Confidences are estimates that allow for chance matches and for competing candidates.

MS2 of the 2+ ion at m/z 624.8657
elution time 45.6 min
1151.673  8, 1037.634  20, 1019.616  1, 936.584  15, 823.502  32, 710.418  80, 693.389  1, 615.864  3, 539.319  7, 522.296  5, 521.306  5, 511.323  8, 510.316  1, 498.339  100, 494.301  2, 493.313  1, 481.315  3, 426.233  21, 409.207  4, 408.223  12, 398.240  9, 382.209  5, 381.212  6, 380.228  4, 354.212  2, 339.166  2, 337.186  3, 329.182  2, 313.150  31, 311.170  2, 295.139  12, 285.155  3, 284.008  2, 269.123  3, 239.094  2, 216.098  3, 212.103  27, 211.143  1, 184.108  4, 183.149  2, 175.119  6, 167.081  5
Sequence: PNTLLPDPLLR - 0.99
Elemental formula: C57H97N15O16
Error: -5.5 ppm
Explained intensity: 92%
Bonds covered: 7 of 10
Protein match: Carbonic anhydrase-related protein (CA8, P35219)
Position in protein: 203-213
Organism: Homo sapiens
Observed mass: 1247.717 Da
Order not shown by the fragments: P6-D7, P8-L10
Interpreted peaks:
- 175.119: y1
- 183.149: internal LP-CO
- 184.108: a2
- 211.143: internal LP
- 212.103: b2
- 216.098: internal NT
- 285.155: a3
- 295.139: b3-H2O
- 311.170: internal NTL-H2O
- 313.150: b3
- 329.182: internal NTL
- 398.240: a4
- 408.223: b4-H2O
- 409.207: b4-NH3
- 426.233: b4
- 481.315: y4-NH3
- 498.339: y4
- 510.316: y9-H2O²⁺
- 511.323: a5
- 521.306: b5-H2O
- 522.296: b5-NH3
- 539.319: b5
- 615.864: precursor-H2O²⁺
- 693.389: y6-NH3
- 710.418: y6
- 823.502: y7
- 936.584: y8
- 1019.616: y9-H2O
- 1037.634: y9
- 1151.673: y10

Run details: Sample origin: Homo sapiens. MS2 fragmentation method: HCD.